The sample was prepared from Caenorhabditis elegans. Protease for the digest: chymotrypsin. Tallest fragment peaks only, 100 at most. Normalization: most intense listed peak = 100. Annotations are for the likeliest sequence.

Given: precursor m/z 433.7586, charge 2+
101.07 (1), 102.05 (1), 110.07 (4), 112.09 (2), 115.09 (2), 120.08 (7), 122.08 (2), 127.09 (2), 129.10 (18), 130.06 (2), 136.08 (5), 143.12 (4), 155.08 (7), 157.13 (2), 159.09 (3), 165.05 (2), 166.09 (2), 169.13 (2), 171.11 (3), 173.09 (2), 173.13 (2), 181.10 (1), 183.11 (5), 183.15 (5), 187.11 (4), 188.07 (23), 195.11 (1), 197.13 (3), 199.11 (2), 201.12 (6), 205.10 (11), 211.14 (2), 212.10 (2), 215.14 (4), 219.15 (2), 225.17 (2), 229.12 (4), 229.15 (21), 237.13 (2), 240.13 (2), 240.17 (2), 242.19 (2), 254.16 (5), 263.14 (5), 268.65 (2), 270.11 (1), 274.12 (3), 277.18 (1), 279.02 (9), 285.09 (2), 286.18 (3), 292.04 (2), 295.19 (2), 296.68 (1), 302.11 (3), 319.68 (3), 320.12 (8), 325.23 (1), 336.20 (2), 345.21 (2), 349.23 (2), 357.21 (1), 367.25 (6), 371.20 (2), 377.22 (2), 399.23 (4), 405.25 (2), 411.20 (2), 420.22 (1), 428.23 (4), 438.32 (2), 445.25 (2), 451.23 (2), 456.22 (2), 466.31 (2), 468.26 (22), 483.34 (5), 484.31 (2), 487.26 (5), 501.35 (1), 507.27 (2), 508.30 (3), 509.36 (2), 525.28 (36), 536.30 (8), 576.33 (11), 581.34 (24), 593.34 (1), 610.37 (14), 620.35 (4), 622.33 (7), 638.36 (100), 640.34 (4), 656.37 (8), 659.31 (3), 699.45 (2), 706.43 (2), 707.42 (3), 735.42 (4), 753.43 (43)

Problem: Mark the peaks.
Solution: 229.15 = y2; 286.18 = y3; 656.37 = y6; 753.43 = y7; 377.22 = y7 2+; 211.14 = b2; 367.25 = b3; 581.34 = b5; 638.36 = b6; 319.68 = b6 2+; 735.42 = b7; 349.23 = b3-H2O; 620.35 = b6-H2O; 183.15 = a2; 610.37 = a6; 707.42 = a7; 270.11 = int DGP; 371.20 = int RVD; 428.23 = int RVDG; 468.26 = int PRVD; 525.28 = int PRVDG; 622.33 = int PRVDGP; 112.09 = Imm-R-NH3

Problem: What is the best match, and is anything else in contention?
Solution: LPRVDGPL
Confidence: 99%

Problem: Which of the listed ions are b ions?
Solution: b2, b3, b5, b6 and b7.

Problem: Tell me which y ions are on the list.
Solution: y2, y3, y6 and y7.